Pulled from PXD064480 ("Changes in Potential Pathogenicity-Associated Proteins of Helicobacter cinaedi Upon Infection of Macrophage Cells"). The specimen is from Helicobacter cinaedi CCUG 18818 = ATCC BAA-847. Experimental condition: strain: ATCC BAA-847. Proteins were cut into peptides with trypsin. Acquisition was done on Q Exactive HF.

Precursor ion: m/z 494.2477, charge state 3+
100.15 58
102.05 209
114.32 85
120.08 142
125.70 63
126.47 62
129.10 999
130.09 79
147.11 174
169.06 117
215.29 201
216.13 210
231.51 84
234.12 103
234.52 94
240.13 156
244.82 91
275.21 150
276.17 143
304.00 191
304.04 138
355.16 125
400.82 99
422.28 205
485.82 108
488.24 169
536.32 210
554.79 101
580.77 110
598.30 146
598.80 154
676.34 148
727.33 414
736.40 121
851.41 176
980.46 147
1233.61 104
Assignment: EGVSKEDAENFKK - 0.99
Chemical formula: C63H101N17O24
Calculated monoisotopic mass: 1479.7205 Da
Mass error: +0.5 ppm
Share of listed intensity explained: 71%
Cleavages seen: 10 of 12
Protein: Large ribosomal subunit protein bL12 (rplL, A0AAI8MNQ1)
Protein positions: 100-112
Protein's organism: Helicobacter cinaedi
Observed mass: 1479.721 Da
Order not shown by the fragments: G2-V3, A8-E9
Annotation: 147.11 = y1+, 275.21 = y2+, 422.28 = y3+, 536.32 = y4+, 736.40 = y6+, 851.41 = y7+, 980.46 = y8+, 554.79 = y9++, 598.30 = y10++, 676.34 = y12++, 129.10 = y1-H2O+, 130.09 = y1-NH3+, 169.06 = b2-H2O+, 355.16 = b4-H2O+, 727.33 = b7-H2O+, 102.05 = a1+, 488.24 = precursor-H2O+++, 216.13 = int SK, 276.17 = int FK, 120.08 = Imm-F, 598.80 = y10++ iso1